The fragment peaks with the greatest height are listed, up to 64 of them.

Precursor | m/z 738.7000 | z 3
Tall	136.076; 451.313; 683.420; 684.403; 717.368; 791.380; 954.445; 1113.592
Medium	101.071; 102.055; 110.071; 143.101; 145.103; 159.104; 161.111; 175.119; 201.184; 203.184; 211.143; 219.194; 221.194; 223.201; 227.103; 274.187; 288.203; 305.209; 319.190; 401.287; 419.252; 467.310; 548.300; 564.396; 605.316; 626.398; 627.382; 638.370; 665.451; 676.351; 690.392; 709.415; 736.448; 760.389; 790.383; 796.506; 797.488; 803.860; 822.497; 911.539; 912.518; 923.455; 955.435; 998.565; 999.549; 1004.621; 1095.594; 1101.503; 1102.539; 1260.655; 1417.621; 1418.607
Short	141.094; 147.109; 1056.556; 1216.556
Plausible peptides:
* [+304.2054]-NEGADYFNSDIGPQ[+0.9840]ILR (prob. 0.80)
* [+304.2054]-NEGADYFN[+0.9840]SDIGPQILR (prob. 0.10)
Protein: Ribulose bisphosphate carboxylase large chain (rbcL, Q9TK52); Location: 435-451; Organism: Phaeodactylum tricornutum; Precursor neutral mass: 2213.078 Da
Peak annotations for the leading candidate: 102.055 (immonium E) | 136.076 (immonium Y) | 175.119 (y1) | 227.103 (int PQ[+0.9840]) | 288.203 (y2) | 401.287 (y3) | 419.252 (b1) | 548.300 (b2) | 605.316 (b3) | 627.382 (y5) | 676.351 (b4) | 684.403 (y6) | 791.380 (b5) | 797.488 (y7) | 912.518 (y8) | 954.445 (b6) | 999.549 (y9) | 1095.594 (y10-H2O) | 1101.503 (b7) | 1113.592 (y10) | 1260.655 (y11) | 1417.621 (b10)

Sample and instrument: Sample species: Phaeodactylum tricornutum. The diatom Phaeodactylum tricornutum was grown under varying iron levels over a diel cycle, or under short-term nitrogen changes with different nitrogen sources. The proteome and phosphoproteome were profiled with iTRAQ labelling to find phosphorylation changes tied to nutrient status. Experimental condition: material: cells. The proteins had been digested by trypsin. Analysis was carried out on LTQ Orbitrap Velos.